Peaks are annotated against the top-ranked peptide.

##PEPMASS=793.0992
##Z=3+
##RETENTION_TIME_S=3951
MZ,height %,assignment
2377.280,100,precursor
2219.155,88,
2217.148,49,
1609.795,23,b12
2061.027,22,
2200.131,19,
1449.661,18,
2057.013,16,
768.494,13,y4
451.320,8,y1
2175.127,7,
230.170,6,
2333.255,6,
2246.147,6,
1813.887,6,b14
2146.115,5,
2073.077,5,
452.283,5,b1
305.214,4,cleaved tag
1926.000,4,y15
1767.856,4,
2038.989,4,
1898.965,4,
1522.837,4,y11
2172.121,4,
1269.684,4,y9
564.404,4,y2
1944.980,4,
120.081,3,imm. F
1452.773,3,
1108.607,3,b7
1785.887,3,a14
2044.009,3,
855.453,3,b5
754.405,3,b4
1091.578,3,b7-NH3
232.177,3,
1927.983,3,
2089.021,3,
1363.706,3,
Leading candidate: [TMTpro]-FSQSTPRPTGMDGFLK[TMTpro], 99%
Elemental formula: C94[13C]14H171N23[15N]4O30S
Explained intensity: 40%
Bonds covered: 7 of 15
Protein: MAP7 domain-containing protein 2 (Map7d2, D4A4L4)
Position in protein: 39-54
Measured neutral mass: 2376.276 Da

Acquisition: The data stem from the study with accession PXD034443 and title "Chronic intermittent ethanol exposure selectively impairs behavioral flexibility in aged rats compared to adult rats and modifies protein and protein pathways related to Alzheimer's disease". The material is from Rattus norvegicus. The sample: material: hippocampus; time: aged (70 weeks old at start); tmt mix: ethanol gavage and water gavage rats; fraction: 14. Digested with trypsin. Instrument: Q Exactive HF.